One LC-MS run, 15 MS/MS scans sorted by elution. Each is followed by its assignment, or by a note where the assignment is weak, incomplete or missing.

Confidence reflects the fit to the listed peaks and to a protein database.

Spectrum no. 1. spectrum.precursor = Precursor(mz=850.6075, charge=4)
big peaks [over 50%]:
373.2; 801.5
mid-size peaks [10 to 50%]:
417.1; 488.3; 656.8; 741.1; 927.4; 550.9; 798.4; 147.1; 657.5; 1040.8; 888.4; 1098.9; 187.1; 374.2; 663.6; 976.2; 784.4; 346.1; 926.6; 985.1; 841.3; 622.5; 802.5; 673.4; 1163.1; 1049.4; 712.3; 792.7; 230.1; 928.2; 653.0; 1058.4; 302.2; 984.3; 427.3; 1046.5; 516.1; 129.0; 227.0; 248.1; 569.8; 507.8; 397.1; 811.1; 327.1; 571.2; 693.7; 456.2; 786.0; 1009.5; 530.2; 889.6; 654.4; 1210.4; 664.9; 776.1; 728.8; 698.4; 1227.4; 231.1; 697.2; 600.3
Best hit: ADDDVSNNDEEVENGLDHGNSN(+0.98)DRNNADPEK 25%; alternatively ADDDVSNNDEEVEN(+0.98)GLDHGNSNDRNNADPEK 25%; alternatively ADDDVSNNDEEVENGLDHGNSNDRN(+0.98)NADPEK 15%; alternatively ADDDVSNNDEEVENGLDHGN(+0.98)SNDRNNADPEK 10%; alternatively anything else 25%
The fragments leave the site open.
Neutral mass: 3398.401 Da
Ions assigned, assuming the first: {"147.1": "y1", "187.1": "b2", "302.2": "b3", "373.2": "y3", "374.2": "y3 M+1", "417.1": "b4", "488.3": "y4", "516.1": "b5", "656.8": "y18+++", "673.4": "y6", "927.4": "y17++", "985.1": "b18++", "1049.4": "y19++", "1058.4": "b10-NH3 or y9", "1227.4": "y22++"}

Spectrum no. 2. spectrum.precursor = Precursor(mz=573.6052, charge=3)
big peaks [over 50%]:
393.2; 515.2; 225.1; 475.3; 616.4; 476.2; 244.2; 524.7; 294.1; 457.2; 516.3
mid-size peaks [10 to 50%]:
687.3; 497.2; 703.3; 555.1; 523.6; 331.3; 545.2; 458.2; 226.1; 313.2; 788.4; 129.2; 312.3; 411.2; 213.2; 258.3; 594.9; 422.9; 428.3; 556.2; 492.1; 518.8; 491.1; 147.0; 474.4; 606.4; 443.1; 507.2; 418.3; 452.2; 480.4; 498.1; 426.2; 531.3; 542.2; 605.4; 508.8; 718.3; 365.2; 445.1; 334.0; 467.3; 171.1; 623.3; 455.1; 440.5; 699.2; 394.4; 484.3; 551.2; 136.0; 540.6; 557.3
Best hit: SHS(+79.97)VPDLNTATPSSPK at M+1 75%; alternatively SHSVPDLNT(+79.97)ATPSSPK at M+1 10%; alternatively S(+79.97)HSVPDLNTATPSSPK at M+1 10%
The fragments leave the site open.
Neutral mass: 1717.794 Da (M+1 peak)
Ions assigned, assuming the first: {"129.2": "y1-H2O", "147.0": "y1", "225.1": "b2", "244.2": "y2", "294.1": "b3-H3PO4", "331.3": "y3", "393.2": "b4-H3PO4", "394.4": "b4-H3PO4 M+1", "418.3": "y4", "467.3": "b9-H3PO4++", "491.1": "b4", "507.2": "b9-H2O++", "515.2": "y5", "605.4": "b6-H3PO4 or y12-H2O++", "616.4": "y6", "687.3": "y7", "703.3": "b6", "718.3": "b7-H3PO4", "788.4": "y8"}

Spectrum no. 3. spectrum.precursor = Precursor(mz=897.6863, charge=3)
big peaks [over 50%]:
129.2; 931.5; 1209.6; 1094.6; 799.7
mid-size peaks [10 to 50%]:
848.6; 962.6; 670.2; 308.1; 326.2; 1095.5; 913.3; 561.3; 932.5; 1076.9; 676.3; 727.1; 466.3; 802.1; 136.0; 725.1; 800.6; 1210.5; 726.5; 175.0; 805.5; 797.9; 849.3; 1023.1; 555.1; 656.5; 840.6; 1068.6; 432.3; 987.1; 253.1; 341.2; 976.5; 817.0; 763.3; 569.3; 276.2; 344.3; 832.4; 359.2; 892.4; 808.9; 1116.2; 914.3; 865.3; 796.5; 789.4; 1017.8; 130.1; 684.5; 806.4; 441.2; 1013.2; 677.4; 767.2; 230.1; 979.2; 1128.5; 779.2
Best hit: GMHDNN(+0.98)GADLDDKDY(+79.97)GSEDEAVSR 75%; alternatively GMHDNNGADLDDKDYGS(+79.97)EDEAVSR at M+1 10%; alternatively anything else 15%
Neutral mass: 2690.037 Da
Ions assigned, assuming the first: {"175.0": "y1", "308.1": "b3-H2O", "326.2": "b3", "432.3": "y4", "441.2": "b4", "555.1": "b5", "561.3": "y5", "670.2": "b6", "676.3": "y6", "727.1": "b7", "892.4": "y8", "913.3": "b9", "914.3": "b9 M+1"}

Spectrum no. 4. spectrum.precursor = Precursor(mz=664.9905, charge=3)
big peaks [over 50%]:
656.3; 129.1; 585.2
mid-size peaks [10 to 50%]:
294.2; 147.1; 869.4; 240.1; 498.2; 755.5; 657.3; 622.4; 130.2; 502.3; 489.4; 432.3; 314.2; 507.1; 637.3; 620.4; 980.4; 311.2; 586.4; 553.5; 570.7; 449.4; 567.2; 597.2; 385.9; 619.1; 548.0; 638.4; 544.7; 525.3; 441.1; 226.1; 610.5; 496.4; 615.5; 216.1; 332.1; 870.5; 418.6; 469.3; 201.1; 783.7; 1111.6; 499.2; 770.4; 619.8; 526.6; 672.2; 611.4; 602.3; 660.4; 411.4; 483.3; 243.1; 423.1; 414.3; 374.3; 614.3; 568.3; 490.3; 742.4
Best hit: KRS(+79.97)DVSQNQNVASGFFK at M+1 50%; alternatively KRSDVS(+79.97)QNQNVASGFFK at M+1 45%
The fragments leave the site open.
Neutral mass: 1991.950 Da (M+1 peak)
Ions assigned, assuming the first: {"129.1": "y1-H2O", "147.1": "y1", "294.2": "y2", "441.1": "y3 or b7++", "449.4": "b8-H3PO4++", "469.3": "b4-H3PO4", "489.4": "b8-H2O++", "498.2": "y4 or b8++", "585.2": "y5", "619.8": "b11-H3PO4++ or b10++", "620.4": "y11++", "656.3": "y6", "657.3": "y6 M+1", "755.5": "y7", "869.4": "y8", "870.5": "y8 M+1", "1111.6": "y10"}

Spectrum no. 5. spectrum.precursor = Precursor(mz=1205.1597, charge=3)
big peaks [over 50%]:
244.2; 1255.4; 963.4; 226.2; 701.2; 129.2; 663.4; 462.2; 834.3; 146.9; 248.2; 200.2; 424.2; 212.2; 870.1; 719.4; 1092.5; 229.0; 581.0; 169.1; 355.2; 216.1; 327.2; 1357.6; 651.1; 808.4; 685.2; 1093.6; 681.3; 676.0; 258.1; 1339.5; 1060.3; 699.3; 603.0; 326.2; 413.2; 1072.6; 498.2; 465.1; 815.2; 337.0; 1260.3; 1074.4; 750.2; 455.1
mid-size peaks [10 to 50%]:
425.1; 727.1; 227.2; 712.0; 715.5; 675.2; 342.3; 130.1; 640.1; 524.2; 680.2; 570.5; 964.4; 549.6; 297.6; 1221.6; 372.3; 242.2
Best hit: GAGADATDTQEQDDVGGSGTT(+79.97)QNTYEEDQEDVTK at M+1 20%; alternatively GAGADATDT(+79.97)QEQDDVGGSGTTQNTYEEDQEDVTK at M+1 20%; alternatively GAGADATDTQEQDDVGGS(+79.97)GTTQNTYEEDQEDVTK at M+1 15%; alternatively GAGADATDTQEQDDVGGSGT(+79.97)TQNTYEEDQEDVTK at M+1 15%; alternatively anything else 30%
The fragments leave the site open.
Neutral mass: 3612.457 Da (M+1 peak)
Ions assigned, assuming the first: {"146.9": "y1", "248.2": "y2", "462.2": "y4", "719.4": "y6", "834.3": "y7", "963.4": "y8", "964.4": "y8 M+1", "1092.5": "y9", "1093.6": "y9 M+1", "1255.4": "y10"}

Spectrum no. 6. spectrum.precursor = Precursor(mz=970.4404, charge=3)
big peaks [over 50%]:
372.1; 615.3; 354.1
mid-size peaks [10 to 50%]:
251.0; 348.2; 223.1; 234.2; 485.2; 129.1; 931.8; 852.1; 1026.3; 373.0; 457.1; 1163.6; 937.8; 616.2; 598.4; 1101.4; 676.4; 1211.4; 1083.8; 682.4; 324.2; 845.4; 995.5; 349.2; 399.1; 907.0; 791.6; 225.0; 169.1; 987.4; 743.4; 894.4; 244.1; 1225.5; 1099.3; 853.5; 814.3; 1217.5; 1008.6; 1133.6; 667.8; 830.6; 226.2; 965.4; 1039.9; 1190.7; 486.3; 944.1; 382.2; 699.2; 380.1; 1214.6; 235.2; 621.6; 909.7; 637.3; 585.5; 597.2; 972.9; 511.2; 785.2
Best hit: FSHLFEGLS(+79.97)DNDDHINDEKPAVNSK at M+1 98%
Neutral mass: 2908.299 Da (M+1 peak)
Ions assigned: {"129.1": "y1-H2O", "234.2": "y2", "348.2": "y3", "354.1": "b3-H2O", "372.1": "b3", "373.0": "b3 M+1", "485.2": "b4", "615.3": "y6", "616.2": "y6 M+1", "676.4": "y12++", "743.4": "y7", "791.6": "y14++", "937.8": "prec-H3PO4+++", "987.4": "y9", "1101.4": "y10", "1163.6": "y21-H3PO4++", "1214.6": "y11"}

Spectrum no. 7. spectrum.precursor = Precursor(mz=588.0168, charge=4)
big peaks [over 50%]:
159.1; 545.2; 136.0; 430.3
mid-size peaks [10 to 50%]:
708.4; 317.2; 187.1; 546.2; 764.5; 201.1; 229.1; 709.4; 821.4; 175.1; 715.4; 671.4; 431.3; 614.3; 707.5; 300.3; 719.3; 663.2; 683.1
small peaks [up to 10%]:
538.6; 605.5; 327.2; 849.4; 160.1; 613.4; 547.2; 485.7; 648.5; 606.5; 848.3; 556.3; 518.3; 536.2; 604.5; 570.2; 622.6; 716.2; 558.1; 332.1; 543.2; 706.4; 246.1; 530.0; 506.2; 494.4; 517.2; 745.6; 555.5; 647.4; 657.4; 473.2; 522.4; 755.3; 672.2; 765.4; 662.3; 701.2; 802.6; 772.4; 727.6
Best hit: SVESDLHEHS(+79.97)PDNLYDLAAR at M+1 85%; alternatively SVES(+79.97)DLHEHSPDNLYDLAAR at M+1 10%
The fragments leave the site open.
Neutral mass: 2348.038 Da (M+1 peak)
Ions assigned, assuming the first: {"136.0": "imm. Y", "159.1": "a2", "175.1": "y1", "187.1": "b2", "229.1": "y2-NH3", "246.1": "y2", "317.2": "y3", "430.3": "y4", "431.3": "y4 M+1", "545.2": "y5", "546.2": "y5 M+1", "613.4": "b6-H2O", "707.5": "b12++", "708.4": "y6", "709.4": "y6 M+1", "715.4": "b13-H3PO4++", "764.5": "b13++"}

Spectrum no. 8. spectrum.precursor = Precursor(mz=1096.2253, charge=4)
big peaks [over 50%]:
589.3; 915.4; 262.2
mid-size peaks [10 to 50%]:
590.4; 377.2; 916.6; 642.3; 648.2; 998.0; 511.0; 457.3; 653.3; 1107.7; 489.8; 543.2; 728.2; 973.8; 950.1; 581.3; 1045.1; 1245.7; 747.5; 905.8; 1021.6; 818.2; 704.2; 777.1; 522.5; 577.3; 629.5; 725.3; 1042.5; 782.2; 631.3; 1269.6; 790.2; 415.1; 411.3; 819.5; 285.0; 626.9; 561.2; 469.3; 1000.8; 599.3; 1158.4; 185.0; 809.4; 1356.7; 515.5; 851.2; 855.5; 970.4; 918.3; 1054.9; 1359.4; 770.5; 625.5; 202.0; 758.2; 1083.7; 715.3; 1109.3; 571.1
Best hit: SNNNFAVPNC(+57.02)STNSNSSQQQLTTPSDDLNSNEPNDPDDSR at M+1 75%; alternatively anything else 25%
Neutral mass: 4380.872 Da (M+1 peak)
Ions assigned: {"185.0": "b2-NH3", "202.0": "b2", "262.2": "y2", "377.2": "y3", "577.3": "b5", "589.3": "y5", "590.4": "y5 M+1", "631.3": "b6-NH3", "648.2": "b6", "704.2": "y6", "747.5": "b7", "818.2": "y7", "915.4": "y8", "1045.1": "y19++", "1158.4": "y10", "1245.7": "y11", "1359.4": "y12"}

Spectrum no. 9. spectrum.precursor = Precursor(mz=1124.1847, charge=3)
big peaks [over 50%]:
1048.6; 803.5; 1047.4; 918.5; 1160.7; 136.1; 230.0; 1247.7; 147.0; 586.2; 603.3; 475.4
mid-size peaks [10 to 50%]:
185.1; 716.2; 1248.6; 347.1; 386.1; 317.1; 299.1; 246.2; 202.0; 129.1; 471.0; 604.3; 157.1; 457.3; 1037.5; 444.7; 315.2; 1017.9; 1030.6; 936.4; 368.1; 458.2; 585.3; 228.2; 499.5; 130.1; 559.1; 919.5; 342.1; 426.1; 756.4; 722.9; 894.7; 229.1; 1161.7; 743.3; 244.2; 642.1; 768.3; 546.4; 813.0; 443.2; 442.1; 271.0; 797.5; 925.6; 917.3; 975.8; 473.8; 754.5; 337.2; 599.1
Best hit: INNSGSNNNDNSNYTQSPSNSLEDSIQQTVK at M+1 90%
Neutral mass: 3369.532 Da (M+1 peak)
Ions assigned: {"129.1": "y1-H2O", "136.1": "imm. Y", "147.0": "y1", "228.2": "b2 or y2-H2O", "246.2": "y2", "342.1": "b3", "347.1": "y3", "475.4": "y4", "603.3": "y5", "716.2": "y6", "803.5": "y7", "918.5": "y8", "919.5": "y8 M+1", "1047.4": "y9", "1160.7": "y10", "1161.7": "y10 M+1", "1247.7": "y11", "1248.6": "y11 M+1"}

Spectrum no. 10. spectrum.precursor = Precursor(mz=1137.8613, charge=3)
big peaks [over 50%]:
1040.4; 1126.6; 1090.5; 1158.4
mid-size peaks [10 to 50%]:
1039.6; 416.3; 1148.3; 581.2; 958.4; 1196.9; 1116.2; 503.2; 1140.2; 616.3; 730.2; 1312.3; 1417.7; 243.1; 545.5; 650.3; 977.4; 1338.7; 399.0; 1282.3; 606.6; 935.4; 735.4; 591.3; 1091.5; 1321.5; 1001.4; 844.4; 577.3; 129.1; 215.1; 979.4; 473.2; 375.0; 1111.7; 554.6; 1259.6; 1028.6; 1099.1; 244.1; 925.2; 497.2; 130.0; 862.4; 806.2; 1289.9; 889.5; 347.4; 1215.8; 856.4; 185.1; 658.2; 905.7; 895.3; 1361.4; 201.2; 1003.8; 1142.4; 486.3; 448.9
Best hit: IEC(+57.02)SSNPDDPIRVTT(+79.97)PMGTTTVNNNISPSGR at M+1 75%; alternatively IEC(+57.02)SSNPDDPIRVT(+79.97)TPMGTTTVNNNISPSGR at M+1 15%
The fragments leave the site open.
Neutral mass: 3410.562 Da (M+1 peak)
Ions assigned, assuming the first: {"215.1": "a2 or y2-NH3", "243.1": "b2", "416.3": "y4", "486.3": "y5-NH3", "503.2": "y5", "577.3": "b5", "616.3": "y6", "730.2": "y7", "844.4": "y8", "958.4": "y9", "977.4": "b18-H3PO4++", "1001.4": "b9-NH3", "1003.8": "y28+++", "1148.3": "y21++ or y22-H3PO4++", "1158.4": "y11", "1196.9": "y22++", "1259.6": "y12", "1312.3": "y24++", "1417.7": "y14"}

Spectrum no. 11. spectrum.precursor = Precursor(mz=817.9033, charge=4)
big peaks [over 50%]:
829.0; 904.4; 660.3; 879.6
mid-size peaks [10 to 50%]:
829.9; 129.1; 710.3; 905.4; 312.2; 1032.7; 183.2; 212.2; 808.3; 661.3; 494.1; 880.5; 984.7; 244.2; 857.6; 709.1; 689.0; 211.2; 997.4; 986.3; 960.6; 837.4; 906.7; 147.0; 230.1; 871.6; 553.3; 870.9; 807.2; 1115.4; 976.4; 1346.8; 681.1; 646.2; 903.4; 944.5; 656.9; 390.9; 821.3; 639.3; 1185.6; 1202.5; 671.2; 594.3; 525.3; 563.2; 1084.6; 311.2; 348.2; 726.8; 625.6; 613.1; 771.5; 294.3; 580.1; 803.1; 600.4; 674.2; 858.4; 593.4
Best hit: TKNES(+79.97)PAFEESPLTPNVSNLKPFPSQSNK at M+1 95%
Neutral mass: 3267.584 Da (M+1 peak)
Ions assigned: {"129.1": "y1-H2O", "147.0": "y1", "212.2": "b2-H2O", "230.1": "b2", "244.2": "y2-NH3", "348.2": "y3", "553.3": "y15+++", "563.2": "y5", "639.3": "b6-H3PO4", "656.9": "y18+++", "660.3": "y6", "661.3": "y6 M+1", "710.3": "b7-H3PO4", "807.2": "y7", "808.3": "b7", "829.0": "y15++", "879.6": "y16++", "904.4": "y8", "905.4": "y8 M+1", "984.7": "y18++", "986.3": "b9-H3PO4", "1032.7": "y9", "1084.6": "b9", "1115.4": "b10-H3PO4", "1202.5": "b11-H3PO4", "1346.8": "y12"}

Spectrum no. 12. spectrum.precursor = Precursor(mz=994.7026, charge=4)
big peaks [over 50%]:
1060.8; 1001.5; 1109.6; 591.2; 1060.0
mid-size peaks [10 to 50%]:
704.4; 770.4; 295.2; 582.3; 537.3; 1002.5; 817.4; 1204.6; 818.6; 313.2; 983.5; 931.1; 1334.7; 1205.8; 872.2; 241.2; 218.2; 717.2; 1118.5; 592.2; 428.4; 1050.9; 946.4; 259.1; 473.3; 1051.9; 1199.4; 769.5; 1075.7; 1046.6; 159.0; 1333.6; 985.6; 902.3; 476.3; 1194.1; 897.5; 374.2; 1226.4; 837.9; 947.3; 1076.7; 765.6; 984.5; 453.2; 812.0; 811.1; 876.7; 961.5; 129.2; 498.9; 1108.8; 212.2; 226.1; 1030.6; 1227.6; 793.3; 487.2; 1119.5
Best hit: RSNDEDGKVPQLS(+79.97)EPPEEEPNTIEEEELIDEEAK at M+1 95%
Neutral mass: 3974.781 Da (M+1 peak)
Ions assigned: {"218.2": "y2", "226.1": "b2-H2O", "473.3": "b4", "476.3": "y4", "591.2": "y5", "704.4": "y6", "717.2": "b6", "769.5": "b14-H3PO4++", "817.4": "y7", "902.3": "b8", "931.1": "b17-H3PO4++", "946.4": "y8", "947.3": "y8 M+1", "1001.5": "b9", "1002.5": "b9 M+1", "1060.0": "b19-H3PO4++", "1075.7": "y9", "1076.7": "y9 M+1", "1108.8": "b20-H3PO4++ or b19++", "1204.6": "y10", "1205.8": "y10 M+1", "1333.6": "y11"}

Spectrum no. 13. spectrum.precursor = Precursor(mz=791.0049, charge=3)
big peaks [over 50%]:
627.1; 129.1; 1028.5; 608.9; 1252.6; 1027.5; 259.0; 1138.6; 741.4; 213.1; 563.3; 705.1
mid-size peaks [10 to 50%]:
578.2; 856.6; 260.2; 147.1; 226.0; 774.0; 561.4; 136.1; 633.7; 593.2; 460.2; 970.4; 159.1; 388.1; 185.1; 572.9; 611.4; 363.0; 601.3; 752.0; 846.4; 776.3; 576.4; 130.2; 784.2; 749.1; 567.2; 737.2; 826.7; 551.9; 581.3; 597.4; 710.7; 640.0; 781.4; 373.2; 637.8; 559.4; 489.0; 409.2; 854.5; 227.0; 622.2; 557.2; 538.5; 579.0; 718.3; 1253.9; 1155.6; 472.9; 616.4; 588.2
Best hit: EM(+15.99)EYALS(+79.97)PTPQGNDYQQFR at M+1 80%; alternatively EM(+15.99)EYALSPT(+79.97)PQGNDYQQFR at M+1 20%
The fragments leave the site open.
Neutral mass: 2369.993 Da (M+1 peak)
Ions assigned, assuming the first: {"136.1": "imm. Y", "578.2": "y4 or y9++", "627.1": "y10++", "741.4": "y5", "970.4": "y7", "1027.5": "y8", "1155.6": "y9", "1252.6": "y10"}

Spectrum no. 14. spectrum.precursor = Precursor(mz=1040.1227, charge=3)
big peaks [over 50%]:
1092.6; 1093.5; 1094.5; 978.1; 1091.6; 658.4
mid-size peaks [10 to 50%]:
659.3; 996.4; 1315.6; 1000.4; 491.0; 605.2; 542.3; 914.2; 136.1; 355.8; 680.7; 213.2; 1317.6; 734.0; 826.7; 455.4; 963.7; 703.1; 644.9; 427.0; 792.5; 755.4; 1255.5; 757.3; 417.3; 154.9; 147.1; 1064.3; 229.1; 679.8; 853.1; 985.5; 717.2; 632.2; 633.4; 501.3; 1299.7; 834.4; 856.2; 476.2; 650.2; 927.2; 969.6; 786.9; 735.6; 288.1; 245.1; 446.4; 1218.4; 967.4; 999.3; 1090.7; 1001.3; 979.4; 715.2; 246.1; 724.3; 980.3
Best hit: NSSATGSIGSETPDLEGTPGEES(+79.97)TQEETVK at M+1 70%; alternatively NSSATGSIGSETPDLEGTPGEEST(+79.97)QEETVK at M+1 10%; alternatively anything else 20%
The fragments leave the site open.
Neutral mass: 3117.346 Da (M+1 peak)
Ions assigned, assuming the first: {"147.1": "y1", "476.2": "y4", "501.3": "y8++ or b6-NH3", "605.2": "y5 or b7", "715.2": "y6-H2O", "834.4": "y7", "853.1": "b18++", "985.5": "b21-H2O++", "1064.3": "y19++", "1092.6": "b12", "1218.4": "y11-H3PO4", "1315.6": "y12-H3PO4"}

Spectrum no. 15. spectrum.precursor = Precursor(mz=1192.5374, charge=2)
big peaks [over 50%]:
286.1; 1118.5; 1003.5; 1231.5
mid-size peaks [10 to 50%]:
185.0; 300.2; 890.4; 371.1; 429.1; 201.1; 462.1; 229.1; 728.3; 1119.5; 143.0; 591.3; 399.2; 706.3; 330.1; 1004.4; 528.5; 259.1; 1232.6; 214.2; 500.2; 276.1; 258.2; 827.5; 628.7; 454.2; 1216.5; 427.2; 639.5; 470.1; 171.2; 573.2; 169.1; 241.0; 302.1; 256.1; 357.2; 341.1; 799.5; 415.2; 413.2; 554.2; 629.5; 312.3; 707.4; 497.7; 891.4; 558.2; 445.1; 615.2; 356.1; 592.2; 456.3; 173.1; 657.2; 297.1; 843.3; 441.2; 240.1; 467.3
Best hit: AVDLAEEVNLIDLS(+79.97)DDEGEEK at M+1 99%
Neutral mass: 2383.060 Da (M+1 peak)
Ions assigned: {"143.0": "a2", "171.2": "b2", "258.2": "a3 or y2-H2O", "259.1": "y2-NH3", "276.1": "y2", "286.1": "b3", "371.1": "a4", "399.2": "b4", "462.1": "y4", "470.1": "b5", "573.2": "y5-H2O", "591.3": "y5", "592.2": "y5 M+1", "706.3": "y6", "707.4": "y6 M+1", "728.3": "b7", "799.5": "a8", "827.5": "b8", "890.4": "y8-H3PO4", "891.4": "y8-H3PO4 M+1", "1003.5": "y9-H3PO4", "1004.4": "y9-H3PO4 M+1", "1118.5": "y10-H3PO4", "1119.5": "y10-H3PO4 M+1", "1216.5": "y10", "1231.5": "y11-H3PO4", "1232.6": "y11-H3PO4 M+1"}

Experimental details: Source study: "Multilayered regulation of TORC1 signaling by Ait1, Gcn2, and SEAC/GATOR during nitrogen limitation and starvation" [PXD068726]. Taxon: Saccharomyces cerevisiae. The peptides result from digestion with trypsin. Instrument | Orbitrap Fusion Lumos. Fragment tolerance: 0.5 m/z.